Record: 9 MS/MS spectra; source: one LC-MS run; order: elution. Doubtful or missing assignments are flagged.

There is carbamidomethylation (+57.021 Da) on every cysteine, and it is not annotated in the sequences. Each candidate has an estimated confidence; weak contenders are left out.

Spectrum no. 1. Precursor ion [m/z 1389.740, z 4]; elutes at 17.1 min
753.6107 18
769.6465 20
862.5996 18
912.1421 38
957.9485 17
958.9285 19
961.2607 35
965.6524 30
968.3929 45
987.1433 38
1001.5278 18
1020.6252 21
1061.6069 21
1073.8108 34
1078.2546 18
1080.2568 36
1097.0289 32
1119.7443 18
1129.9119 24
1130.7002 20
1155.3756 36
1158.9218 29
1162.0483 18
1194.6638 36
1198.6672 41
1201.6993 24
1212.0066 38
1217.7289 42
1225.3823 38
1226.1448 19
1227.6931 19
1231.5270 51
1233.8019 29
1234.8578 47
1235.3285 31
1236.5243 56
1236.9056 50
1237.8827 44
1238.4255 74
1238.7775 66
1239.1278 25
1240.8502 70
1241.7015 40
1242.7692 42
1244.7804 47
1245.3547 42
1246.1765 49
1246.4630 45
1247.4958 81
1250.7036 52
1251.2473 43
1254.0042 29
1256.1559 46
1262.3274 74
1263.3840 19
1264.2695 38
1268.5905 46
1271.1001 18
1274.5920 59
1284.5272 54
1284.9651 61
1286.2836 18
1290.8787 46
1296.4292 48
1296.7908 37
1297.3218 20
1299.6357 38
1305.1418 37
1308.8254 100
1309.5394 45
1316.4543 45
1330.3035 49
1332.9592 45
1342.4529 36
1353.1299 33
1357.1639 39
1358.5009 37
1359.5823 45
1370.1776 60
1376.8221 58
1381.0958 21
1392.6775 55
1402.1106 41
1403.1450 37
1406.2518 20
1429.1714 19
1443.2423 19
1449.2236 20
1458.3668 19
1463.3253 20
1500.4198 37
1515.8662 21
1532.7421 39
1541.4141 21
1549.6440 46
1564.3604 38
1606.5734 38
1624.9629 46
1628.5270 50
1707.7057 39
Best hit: unknown

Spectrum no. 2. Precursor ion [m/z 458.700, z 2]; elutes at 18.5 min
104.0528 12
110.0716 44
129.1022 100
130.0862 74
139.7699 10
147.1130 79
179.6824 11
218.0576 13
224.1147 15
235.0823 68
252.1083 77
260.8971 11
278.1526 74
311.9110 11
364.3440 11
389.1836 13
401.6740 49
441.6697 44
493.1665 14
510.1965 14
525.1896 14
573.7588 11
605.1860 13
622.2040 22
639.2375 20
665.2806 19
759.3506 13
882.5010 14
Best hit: none found

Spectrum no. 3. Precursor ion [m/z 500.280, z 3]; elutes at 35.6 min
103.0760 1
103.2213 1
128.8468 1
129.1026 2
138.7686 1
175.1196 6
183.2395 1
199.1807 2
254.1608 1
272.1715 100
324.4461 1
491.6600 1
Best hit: KKWSGAGTKPWPR
Assignment confidence: fairly confident, 90%
Molecular formula: C70H107N21O16
Share of listed intensity explained: 91%
Marked peaks: 175.1196 [y1], 272.1715 [y2], 129.1026 [b2++], 254.1608 [y2-H2O]

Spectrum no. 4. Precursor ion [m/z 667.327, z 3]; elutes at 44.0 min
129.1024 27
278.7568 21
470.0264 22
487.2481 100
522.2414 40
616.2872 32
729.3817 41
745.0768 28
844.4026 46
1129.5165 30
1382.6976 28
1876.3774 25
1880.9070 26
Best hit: APKM(+15.99)DVNVGDIDIEGPEGK
Assignment confidence: fairly confident, 90%
Molecular formula: C84H138N22O32S
Share of listed intensity explained: 68%
Marked peaks: 487.2481 [y5], 616.2872 [y6], 729.3817 [y7], 844.4026 [y8], 1129.5165 [y11], 522.2414 [b10++], 129.1024 [y1-H2O]

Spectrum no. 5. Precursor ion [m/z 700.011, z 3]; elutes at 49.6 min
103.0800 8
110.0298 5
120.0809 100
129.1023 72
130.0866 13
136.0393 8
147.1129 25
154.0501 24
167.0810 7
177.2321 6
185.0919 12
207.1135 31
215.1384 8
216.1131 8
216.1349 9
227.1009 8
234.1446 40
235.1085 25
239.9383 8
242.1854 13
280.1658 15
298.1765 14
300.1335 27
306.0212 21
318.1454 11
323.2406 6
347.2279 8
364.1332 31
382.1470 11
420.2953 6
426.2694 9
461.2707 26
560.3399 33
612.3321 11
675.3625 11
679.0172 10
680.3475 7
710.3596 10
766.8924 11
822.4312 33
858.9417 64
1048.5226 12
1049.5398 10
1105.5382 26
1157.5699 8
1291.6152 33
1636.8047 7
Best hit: FSM(+15.99)PSLKGEGPEFDVNLSK
Assignment confidence: confident, 99%
Molecular formula: C93H144N22O31S
Share of listed intensity explained: 80%
Marked peaks: 147.1129 [y1], 234.1446 [y2], 347.2279 [y3], 461.2707 [y4], 560.3399 [y5], 675.3625 [y6], 822.4312 [y7], 1048.5226 [y9], 1105.5382 [y10], 1291.6152 [y12], 710.3596 [y13++], 766.8924 [y14++], 858.9417 [y16++], 235.1085 [b2], 382.1470 [b3], 129.1023 [y1-H2O], 130.0866 [y1-NH3], 216.1349 [y2-H2O], 318.1454 [b3-CH4SO], 364.1332 [b3-H2O], 207.1135 [a2], 167.0810 [int PS-H2O], 185.0919 [int PS], 227.1009 [int PE], 242.1854 [int LK], 280.1658 [int PSL-H2O], 298.1765 [int PSL], 426.2694 [int PSLK], 612.3321 [int PSLKGE], 120.0809 [F immonium]

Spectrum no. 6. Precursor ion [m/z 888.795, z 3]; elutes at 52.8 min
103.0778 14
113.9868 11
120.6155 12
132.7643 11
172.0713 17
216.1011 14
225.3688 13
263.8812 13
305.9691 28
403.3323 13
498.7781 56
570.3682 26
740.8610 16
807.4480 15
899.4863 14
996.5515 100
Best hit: GNVDISAPKIEGEMQVPDVDIRGPK
Assignment confidence: tentative, 60%
Marked peaks: 570.3682 [y5], 899.4863 [y8], 996.5515 [y9], 498.7781 [y9++], 172.0713 [b2]

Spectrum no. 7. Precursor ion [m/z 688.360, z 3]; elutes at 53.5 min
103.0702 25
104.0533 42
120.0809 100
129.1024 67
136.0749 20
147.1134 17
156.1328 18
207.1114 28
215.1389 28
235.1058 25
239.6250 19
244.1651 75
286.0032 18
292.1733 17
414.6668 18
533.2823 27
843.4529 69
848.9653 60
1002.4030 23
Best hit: no reliable match

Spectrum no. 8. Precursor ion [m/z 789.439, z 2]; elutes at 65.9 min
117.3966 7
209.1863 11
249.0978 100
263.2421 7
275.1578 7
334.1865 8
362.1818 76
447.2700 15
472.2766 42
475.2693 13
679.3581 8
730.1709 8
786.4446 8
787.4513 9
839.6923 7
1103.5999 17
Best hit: (-17.03)-QHIIFGISLNPEVK
Assignment confidence: fairly confident, 90%
Molecular formula: C74H116N18O20
Share of listed intensity explained: 84%
Marked peaks: 472.2766 [y4], 786.4446 [y7], 1103.5999 [y10], 249.0978 [b2], 362.1818 [b3], 475.2693 [b4], 679.3581 [b6], 334.1865 [a3], 447.2700 [a4]

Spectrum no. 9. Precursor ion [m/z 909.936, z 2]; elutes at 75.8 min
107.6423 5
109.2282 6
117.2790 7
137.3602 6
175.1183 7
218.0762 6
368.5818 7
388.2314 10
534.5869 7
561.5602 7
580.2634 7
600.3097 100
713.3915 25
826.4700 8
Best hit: ADDKVAILTDDEEEQK
Assignment confidence: tentative, 60%
Marked peaks: 600.3097 [b6], 713.3915 [b7], 826.4700 [b8]

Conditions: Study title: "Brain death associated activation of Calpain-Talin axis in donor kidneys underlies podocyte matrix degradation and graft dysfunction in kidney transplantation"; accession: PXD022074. Taxon: Homo sapiens. Sample details: run type: fraction series; material: kidney cortex biopsy, pooled; fraction: gel slice 01. Proteins were cut into peptides with trypsin. The instrument was Q Exactive HF.